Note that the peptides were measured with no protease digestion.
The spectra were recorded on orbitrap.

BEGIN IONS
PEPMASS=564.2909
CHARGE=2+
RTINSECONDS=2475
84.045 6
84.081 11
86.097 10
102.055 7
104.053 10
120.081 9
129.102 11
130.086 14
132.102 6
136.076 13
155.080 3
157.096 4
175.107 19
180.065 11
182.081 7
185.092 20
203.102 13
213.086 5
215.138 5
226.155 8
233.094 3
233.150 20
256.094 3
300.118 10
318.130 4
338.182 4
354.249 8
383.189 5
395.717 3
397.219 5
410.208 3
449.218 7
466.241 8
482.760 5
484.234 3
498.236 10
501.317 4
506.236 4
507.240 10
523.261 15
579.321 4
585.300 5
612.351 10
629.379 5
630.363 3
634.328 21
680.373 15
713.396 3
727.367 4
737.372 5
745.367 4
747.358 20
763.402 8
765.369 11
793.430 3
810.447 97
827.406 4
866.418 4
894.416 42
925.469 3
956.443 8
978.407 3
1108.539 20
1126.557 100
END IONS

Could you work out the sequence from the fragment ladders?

The precursor sits at m/z 564.2909 with charge 2+, so the neutral mass is 1126.567 Da.

From the C-terminus, the y series, with water plus one proton (19.018) as its origin:
y1 182.081: +163.063 = Y
y? 585.300: +403.219 = an unassigned stretch
y? 713.396: +128.096 = K
y? 810.447: +97.051 = P
y? 925.469: +115.022 = D
Step from the final y ion to the whole peptide (MH+): 202.11 = tentatively T + T

b series, reading in from the N-terminus, initial value a proton (1.007):
b2 203.102: +202.095 = a gap that may be A + M, or C + V, or T + T (this step gives no order)
b3 318.130: +115.028 = D

What the steps support is <gap 202.095>DPK<gap 403.219>Y; they leave the rest open.

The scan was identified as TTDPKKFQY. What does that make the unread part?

TT accounts for the 202.095 gap (calc. 202.095).
KFQ accounts for the 403.219 gap (calc. 403.222).
Peptide mass: 1126.566 Da (calculated).

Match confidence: 0.99
Ions assigned: y6 at 810.447, b2-H2O at 185.092, a2 at 175.107, imm(Y) at 136.076, b2 at 203.102, imm(K-NH3) at 84.081, b3-H2O at 300.118, imm(F) at 120.081, internal PKK at 354.249, y1 at 182.081, imm(Q-NH3) at 84.045, y4 at 585.300, y6-NH3++ at 397.219, internal PKKFQ at 629.379, b3 at 318.130, internal PKKF at 501.317, y7 at 925.469, y6-NH3 at 793.430, y5 at 713.396
Probably co-isolated: ATEM[+15.9949]TLQRY, 2+, precursor 564.77. Ions: y2 at 338.182, y3 at 466.241, y4 at 579.321, y5 at 680.373, y6 at 827.406, y7 at 956.443